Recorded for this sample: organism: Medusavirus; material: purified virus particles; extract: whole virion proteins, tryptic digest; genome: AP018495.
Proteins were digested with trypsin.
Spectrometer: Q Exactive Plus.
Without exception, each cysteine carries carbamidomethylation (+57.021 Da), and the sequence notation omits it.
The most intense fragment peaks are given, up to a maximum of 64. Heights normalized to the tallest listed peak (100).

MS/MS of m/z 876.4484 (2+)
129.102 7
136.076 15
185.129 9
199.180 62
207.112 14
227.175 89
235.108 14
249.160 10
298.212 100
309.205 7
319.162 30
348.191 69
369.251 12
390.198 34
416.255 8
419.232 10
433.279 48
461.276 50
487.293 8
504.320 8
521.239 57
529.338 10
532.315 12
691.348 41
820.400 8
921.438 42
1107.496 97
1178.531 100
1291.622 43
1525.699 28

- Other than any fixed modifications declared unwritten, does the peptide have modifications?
  No, there is none to report.

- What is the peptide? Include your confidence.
  ILAYLAGETEGIMAGDK - 99%

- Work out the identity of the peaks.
  129.102 is y1-H2O | 136.076 is immonium Y | 185.129 is int LA | 199.180 is a2 | 207.112 is int AY-CO | 227.175 is b2 | 235.108 is int AY | 298.212 is b3 | 319.162 is y3 | 348.191 is int LAY | 390.198 is y4 | 419.232 is int AYLA | 433.279 is a4 | 461.276 is b4 | 521.239 is y5 | 691.348 is y7 | 921.438 is y9 | 1107.496 is y11 | 1178.531 is y12 | 1291.622 is y13 | 1525.699 is y15

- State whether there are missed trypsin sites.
  Count: 0.

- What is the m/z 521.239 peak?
  mz=521.239; ion=y5; description=the last 5 residues (MAGDK), charge 1+

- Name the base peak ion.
  Identity of m/z 298.212: b3 - the first 3 residues (ILA), charge 1+.